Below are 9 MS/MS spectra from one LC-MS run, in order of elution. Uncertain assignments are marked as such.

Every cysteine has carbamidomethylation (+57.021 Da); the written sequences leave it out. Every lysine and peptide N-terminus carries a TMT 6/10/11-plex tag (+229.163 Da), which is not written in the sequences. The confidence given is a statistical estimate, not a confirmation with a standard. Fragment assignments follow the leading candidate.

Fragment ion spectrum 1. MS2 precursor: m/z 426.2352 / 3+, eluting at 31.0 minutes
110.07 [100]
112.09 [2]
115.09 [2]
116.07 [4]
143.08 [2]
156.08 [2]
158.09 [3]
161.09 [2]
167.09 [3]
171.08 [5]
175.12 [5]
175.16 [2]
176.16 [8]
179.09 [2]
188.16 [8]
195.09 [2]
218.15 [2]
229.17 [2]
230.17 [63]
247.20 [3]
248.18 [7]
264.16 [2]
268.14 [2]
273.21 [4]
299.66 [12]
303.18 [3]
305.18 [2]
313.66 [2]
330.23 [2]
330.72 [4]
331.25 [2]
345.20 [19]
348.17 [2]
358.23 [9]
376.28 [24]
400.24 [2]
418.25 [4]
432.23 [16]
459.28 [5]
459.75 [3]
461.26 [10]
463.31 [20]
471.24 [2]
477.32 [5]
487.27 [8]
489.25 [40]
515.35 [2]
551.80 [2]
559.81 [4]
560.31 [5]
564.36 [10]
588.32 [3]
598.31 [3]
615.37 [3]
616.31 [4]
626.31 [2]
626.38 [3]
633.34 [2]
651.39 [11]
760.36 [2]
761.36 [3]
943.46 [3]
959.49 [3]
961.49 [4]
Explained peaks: H immonium (110.07); tag ion (230.17); b3+ (489.25); y1+ (376.28); y2+ (463.31); b1+ (345.20); b2+ (432.23); y4+ (651.39); y3+ (564.36); a3+ (461.26); a4+ (598.31); internal GH-CO (167.09); b4++ (313.66); b3-H2O+ (471.24); internal GH (195.09); b4+ (626.31); b5-H2O++ (348.17)
Peptide call: N[Deamidated]SGHSTSK
Confidence: 99%
Close rivals: -

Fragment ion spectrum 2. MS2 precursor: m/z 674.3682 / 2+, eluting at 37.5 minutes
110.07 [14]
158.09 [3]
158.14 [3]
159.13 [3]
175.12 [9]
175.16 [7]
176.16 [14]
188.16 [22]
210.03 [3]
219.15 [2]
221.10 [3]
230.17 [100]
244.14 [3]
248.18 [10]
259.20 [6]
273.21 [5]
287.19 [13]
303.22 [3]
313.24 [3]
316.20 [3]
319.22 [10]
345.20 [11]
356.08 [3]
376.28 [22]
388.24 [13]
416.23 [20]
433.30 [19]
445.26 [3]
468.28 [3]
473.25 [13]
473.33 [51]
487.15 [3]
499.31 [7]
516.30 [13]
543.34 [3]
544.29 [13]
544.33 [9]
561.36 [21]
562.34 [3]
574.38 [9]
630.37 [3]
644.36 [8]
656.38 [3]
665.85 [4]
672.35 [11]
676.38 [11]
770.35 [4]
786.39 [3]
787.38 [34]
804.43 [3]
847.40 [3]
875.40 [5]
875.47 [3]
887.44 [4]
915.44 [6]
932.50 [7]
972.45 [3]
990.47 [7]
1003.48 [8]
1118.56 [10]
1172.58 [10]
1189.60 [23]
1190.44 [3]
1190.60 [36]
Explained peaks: tag ion (230.17); b6+ (787.38); y1+ (376.28); y3+ (561.36); b2+ (416.23); y2+ (433.30); a4+ (516.30); a2+ (388.24); b4+ (544.29); b1+ (287.19); b3+ (473.25); b5+ (672.35); y4+ (676.38); y3-NH3+ (544.33); a5+ (644.36); y7+ (932.50); a1+ (259.20); b7+ (915.44); a7+ (887.44); b6-NH3+ (770.35); parent-NH3++ (665.85); y5+ (804.43); b8+ (972.45); a3+ (445.26); y6+ (875.47); y3-H2O+ (543.34)
Peptide call: GEGAQN[Deamidated]QGK
Confidence: 99%
Close rivals: -

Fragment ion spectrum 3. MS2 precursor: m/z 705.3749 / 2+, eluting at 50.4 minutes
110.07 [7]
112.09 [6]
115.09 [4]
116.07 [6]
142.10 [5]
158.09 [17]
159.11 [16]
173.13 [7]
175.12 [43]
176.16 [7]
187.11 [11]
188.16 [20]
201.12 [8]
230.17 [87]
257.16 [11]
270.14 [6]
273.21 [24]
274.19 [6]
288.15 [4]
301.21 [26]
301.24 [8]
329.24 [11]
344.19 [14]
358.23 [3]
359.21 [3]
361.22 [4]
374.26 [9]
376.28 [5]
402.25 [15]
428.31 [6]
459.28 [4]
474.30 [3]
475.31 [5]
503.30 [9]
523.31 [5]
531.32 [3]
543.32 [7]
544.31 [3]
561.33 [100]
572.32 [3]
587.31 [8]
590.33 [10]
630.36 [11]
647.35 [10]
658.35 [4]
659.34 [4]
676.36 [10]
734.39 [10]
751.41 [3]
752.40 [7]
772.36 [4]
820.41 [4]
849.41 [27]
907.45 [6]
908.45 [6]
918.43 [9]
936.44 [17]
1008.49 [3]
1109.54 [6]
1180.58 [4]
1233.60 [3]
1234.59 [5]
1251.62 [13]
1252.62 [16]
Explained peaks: y5+ (561.33); tag ion (230.17); y1+ (175.12); b7+ (849.41); b1+ (301.21); a1+ (273.21); b8+ (936.44); y1-NH3+ (158.09); internal SV-CO (159.11); b2+ (402.25); y3-NH3+ (344.19); internal SV (187.11); y2-NH3+ (257.16); b5+ (647.35); y6+ (676.36); b6+ (734.39); b4+ (590.33); b8-H2O+ (918.43); a2+ (374.26); b3+ (503.30); internal SI (201.12); y5-H2O+ (543.32); internal SI-CO (173.13); y2+ (274.19); y11+ (1109.54); internal SIS-H2O (270.14); a8+ (908.45); R-NH3 immonium (112.09); y9+ (907.45); a3+ (475.31); y3+ (361.22); y6-H2O+ (658.35); internal SIS (288.15); y8+ (820.41); y6-NH3+ (659.34); y10+ (1008.49); y4+ (474.30); b4-H2O+ (572.32); y5-NH3+ (544.31)
Peptide call: ATTSGSN[Deamidated]SISVR
Confidence: 99%
Close rivals: -

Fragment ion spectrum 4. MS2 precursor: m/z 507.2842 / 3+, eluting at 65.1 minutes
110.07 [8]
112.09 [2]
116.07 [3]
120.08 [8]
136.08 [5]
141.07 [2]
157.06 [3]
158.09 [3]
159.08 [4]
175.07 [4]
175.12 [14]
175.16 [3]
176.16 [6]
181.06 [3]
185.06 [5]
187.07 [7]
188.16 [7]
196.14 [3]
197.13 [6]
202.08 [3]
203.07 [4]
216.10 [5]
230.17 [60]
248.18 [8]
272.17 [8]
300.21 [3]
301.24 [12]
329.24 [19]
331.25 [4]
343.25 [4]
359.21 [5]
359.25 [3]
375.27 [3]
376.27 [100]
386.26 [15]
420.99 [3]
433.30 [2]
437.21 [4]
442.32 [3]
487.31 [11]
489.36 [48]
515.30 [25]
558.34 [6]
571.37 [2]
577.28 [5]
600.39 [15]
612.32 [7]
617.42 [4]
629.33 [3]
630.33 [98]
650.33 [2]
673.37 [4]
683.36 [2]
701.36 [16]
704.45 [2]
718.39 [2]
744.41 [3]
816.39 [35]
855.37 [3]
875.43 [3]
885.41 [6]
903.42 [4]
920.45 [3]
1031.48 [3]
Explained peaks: y1+ (376.27); b4+ (630.33); tag ion (230.17); y2+ (489.36); b6+ (816.39); b3+ (515.30); b1+ (329.24); b5+ (701.36); y3-NH3+ (600.39); b2+ (386.26); a1+ (301.24); a3+ (487.31); b4-H2O+ (612.32); internal GE (187.07); b7-H2O+ (885.41); internal DS-H2O (185.06); internal SQ (216.10); b7+ (903.42); internal DS-CO (175.07); y3+ (617.42); a5+ (673.37); internal GE-CO (159.08); internal DS (203.07); y1-NH3+ (359.25); a7+ (875.43); b8+ (1031.48); b5-H2O+ (683.36); y4+ (704.45)
Peptide call: VGEN[Deamidated]ADSQIK
Confidence: 99%
Close rivals: -

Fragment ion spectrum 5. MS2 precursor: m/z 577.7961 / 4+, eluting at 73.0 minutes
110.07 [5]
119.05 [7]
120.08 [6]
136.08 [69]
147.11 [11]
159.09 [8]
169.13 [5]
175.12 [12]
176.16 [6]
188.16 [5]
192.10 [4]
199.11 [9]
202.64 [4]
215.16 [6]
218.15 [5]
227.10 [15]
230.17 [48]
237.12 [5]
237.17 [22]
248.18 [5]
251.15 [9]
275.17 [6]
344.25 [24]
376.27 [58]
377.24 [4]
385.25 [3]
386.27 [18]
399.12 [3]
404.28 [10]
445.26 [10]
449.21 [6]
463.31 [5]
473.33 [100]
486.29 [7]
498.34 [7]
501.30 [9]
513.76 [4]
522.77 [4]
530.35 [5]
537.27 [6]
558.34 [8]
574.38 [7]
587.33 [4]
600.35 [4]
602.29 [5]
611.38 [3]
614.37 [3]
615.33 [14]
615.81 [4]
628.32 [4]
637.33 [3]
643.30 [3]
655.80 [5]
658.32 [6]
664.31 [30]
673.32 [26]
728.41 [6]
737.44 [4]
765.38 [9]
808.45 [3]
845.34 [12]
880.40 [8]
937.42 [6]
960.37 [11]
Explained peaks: y2+ (473.33); Y immonium (136.08); y1+ (376.27); tag ion (230.17); b8-H2O++ (664.31); b8++ (673.32); y2++ (237.17); b1+ (386.27); internal PE (227.10); b2+ (501.30); internal TP (199.11); b2++ (251.15); W immonium (159.09); y3+ (574.38); b8+++ (449.21); b6++ (522.77); y4+ (737.44); b6-H2O++ (513.76); b7++ (615.81)
Peptide call: RN[Deamidated]REEEWDPEYTPK
Confidence: 99%
Close rivals: -

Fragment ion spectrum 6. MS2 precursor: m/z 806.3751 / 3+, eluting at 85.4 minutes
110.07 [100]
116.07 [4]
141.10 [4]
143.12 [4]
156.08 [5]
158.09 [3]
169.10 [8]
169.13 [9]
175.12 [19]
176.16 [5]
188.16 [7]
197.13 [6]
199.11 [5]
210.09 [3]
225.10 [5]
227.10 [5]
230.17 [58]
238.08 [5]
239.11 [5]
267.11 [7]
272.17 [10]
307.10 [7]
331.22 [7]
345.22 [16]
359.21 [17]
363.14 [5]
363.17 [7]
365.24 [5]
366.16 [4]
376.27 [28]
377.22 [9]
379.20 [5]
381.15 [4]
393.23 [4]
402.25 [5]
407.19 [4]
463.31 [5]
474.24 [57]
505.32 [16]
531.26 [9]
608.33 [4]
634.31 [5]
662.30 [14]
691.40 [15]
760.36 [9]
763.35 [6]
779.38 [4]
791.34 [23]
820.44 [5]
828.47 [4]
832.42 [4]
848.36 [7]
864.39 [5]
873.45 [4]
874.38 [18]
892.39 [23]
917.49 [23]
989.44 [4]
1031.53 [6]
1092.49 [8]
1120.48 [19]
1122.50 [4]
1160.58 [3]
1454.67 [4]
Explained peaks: H immonium (110.07); tag ion (230.17); b2+ (474.24); y1+ (376.27); b6+ (892.39); y5+ (917.49); b5+ (791.34); b8+ (1120.48); b6-H2O+ (874.38); b1+ (359.21); y2+ (505.32); y3+ (691.40); b4+ (662.30); b3+ (531.26); a8+ (1092.49); internal HE (267.11); a1+ (331.22); y6+ (1031.53); a5+ (763.35); y4+ (820.44); internal HE-CO (239.11); internal PE (227.10); a4+ (634.31); internal HEN-H2O (363.14); a6+ (864.39); internal TP (199.11); internal HEN (381.15); internal PMH (366.16); b7+ (989.44); y7+ (1160.58)
Peptide call: EN[Deamidated]GMETPMHENPEWEK
Confidence: 99%
Close rivals: -

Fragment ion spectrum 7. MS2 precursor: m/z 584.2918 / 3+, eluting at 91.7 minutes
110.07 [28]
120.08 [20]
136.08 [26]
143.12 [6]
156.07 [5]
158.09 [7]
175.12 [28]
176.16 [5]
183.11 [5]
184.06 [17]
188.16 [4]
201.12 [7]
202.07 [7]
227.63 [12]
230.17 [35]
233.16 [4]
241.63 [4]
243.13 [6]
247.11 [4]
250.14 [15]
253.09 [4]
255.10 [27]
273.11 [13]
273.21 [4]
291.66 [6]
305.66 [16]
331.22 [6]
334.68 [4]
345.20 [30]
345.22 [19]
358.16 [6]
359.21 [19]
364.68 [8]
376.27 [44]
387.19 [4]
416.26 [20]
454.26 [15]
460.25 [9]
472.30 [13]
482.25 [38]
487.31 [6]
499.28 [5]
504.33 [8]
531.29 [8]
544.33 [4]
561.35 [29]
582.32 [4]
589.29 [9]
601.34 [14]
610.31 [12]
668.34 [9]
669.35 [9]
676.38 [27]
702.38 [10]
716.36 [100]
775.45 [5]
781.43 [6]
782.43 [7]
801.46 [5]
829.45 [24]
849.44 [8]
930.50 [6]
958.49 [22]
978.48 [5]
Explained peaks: b2+ (482.25); tag ion (230.17); b1+ (345.20); H immonium (110.07); y1+ (175.12); Y immonium (136.08); F immonium (120.08); y3+ (345.22); b3++ (305.66); a2+ (454.26); b3+ (610.31); y6+ (702.38); y5+ (589.29); y4+ (460.25); y7+ (849.44); y1-NH3+ (158.09); internal LED (358.16); y8+ (978.48); a3+ (582.32); b2++ (241.63); b4++ (387.19)
Peptide call: DHQYQ[Deamidated]FLEDAVR
Confidence: 98%
Close rivals: -

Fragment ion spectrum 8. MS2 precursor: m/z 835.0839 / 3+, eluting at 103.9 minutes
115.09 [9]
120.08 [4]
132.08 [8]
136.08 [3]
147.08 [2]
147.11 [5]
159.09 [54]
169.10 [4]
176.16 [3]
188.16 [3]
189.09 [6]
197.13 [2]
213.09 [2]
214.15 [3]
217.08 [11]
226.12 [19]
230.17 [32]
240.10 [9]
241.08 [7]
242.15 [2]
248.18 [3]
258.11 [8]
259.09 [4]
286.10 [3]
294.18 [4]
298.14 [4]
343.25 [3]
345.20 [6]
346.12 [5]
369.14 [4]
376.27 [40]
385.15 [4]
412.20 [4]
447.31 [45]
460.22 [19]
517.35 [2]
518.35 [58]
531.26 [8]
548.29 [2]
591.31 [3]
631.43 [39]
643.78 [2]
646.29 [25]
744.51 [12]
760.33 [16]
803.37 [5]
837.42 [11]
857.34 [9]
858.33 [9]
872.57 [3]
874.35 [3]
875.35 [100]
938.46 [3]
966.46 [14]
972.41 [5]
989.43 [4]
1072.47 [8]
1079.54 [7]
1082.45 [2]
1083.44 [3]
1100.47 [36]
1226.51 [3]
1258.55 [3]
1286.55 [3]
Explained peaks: b6+ (875.35); y3+ (518.35); W immonium (159.09); y2+ (447.31); y1+ (376.27); y4+ (631.43); b8+ (1100.47); tag ion (230.17); b4+ (646.29); internal PQ (226.12); b2+ (460.22); b5+ (760.33); y5+ (744.51); internal SE (217.08); b6-NH3+ (858.33); internal EQ-H2O (240.10); b6-H2O+ (857.34); internal EQ (258.11); b3+ (531.26); a8+ (1072.47); internal EE-H2O (241.08); b1+ (345.20); internal SE-CO (189.09); b7+ (972.41); internal SEE (346.12); internal PQW (412.20); internal EE (259.09); b9+ (1286.55); internal QL-CO (214.15); y6+ (872.57); b8-NH3+ (1083.44); a9+ (1258.55); b8-H2O+ (1082.45); internal QL (242.15); internal DP (213.09)
Peptide call: DDAN[Deamidated]NDPQWSEEQLIAAK
Confidence: 98%
Close rivals: -

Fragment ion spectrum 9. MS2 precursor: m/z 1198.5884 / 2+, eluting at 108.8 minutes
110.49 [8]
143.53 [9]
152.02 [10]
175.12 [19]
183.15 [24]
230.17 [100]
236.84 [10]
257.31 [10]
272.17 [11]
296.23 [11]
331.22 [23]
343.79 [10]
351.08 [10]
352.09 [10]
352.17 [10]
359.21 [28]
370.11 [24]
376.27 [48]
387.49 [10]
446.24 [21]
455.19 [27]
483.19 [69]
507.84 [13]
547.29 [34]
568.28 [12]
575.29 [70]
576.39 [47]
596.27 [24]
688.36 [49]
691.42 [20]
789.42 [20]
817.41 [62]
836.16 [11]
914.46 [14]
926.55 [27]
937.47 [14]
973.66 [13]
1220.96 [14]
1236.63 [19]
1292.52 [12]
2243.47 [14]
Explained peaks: tag ion (230.17); b3+ (575.29); b5+ (817.41); b4+ (688.36); y1+ (376.27); y3+ (576.39); a3+ (547.29); b1+ (359.21); a1+ (331.22); b2+ (446.24); y4+ (691.42); y5-NH3+ (789.42); y9+ (1236.63); y6+ (937.47); b6+ (914.46)
Peptide call: ESELEPMN[Deamidated]GEIMDDSLK
Confidence: 70%
Close rivals: ESELEPMNGEIMDDSLK isolated at M+1 (20%)
Either deamidation, or the instrument picked a heavier isotope.

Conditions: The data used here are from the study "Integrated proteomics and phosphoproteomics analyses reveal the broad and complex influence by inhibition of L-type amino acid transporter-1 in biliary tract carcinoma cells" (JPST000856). Species sampled: Homo sapiens. Four biliary tract cancer cell lines were treated with the LAT1-specific inhibitor JPH203 to examine changes in protein expression and phosphorylation signalling. Treated and control samples of each cell line were labelled with tandem mass tags and analysed as whole proteome and as IMAC-enriched phosphoproteome, each labelled set split into several fractions. Sample conditions: strain: KKU-100; material: biliary tract cancer cells; extract: whole proteome. The enzyme used for digestion was trypsin. Analysis was carried out on Q Exactive.